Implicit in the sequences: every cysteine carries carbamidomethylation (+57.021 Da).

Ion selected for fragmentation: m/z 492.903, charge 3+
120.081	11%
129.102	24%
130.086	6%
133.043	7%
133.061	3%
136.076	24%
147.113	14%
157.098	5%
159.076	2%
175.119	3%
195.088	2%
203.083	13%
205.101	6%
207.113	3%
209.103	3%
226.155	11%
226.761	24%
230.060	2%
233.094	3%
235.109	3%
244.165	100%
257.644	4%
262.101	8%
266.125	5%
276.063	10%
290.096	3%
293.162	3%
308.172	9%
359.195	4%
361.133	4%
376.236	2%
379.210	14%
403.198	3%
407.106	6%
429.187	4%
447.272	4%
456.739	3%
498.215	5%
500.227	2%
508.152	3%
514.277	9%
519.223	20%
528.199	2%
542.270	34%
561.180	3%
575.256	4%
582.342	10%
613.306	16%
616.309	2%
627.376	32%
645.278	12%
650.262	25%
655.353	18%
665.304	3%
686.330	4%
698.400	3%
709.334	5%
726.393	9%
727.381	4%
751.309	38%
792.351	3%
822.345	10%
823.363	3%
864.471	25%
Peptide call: LGHAYIATMCDPK
Posterior probability: 0.99
Chemical formula: C64H101N17O19S2; Theoretical neutral mass: 1475.6901 Da; Matched intensity: 66%; Bond coverage: 10 of 12; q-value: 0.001; From protein: Snake venom metalloproteinase (A0A1L8D646); Location: 302-314; Neutral mass: 1475.687 Da; Peptide ends: one end was not made by the enzyme
Ion assignments: 129.10 (y1-H2O), 130.09 (y1-NH3), 133.04 (C(cam) immonium), 136.08 (Y immonium), 147.11 (y1), 195.09 (int. GH), 205.10 (int. TM-CO), 207.11 (int. AY-CO), 209.10 (int. HA), 226.16 (y2-H2O), 233.09 (int. TM), 235.11 (int. AY), 244.17 (y2), 266.13 (int. GHA), 276.06 (int. CD), 308.17 (b3), 359.20 (y3), 379.21 (b4), 407.11 (int. MCD), 429.19 (int. GHAY), 508.15 (int. TMCD), 514.28 (a5), 519.22 (y4), 542.27 (b5), 645.28 (y11-NH3^2), 650.26 (y5), 655.35 (b6), 698.40 (a7), 726.39 (b7), 751.31 (y6), 822.35 (y7)

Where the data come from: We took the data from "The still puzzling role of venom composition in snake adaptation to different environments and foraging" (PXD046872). Experimental condition: material: venom (pooled per species); extract: in-solution tryptic digest (FASP); setting: wild-caught, Amazon rainforest. enzyme=trypsin. For these measurements the instrument was Orbitrap Exploris 480.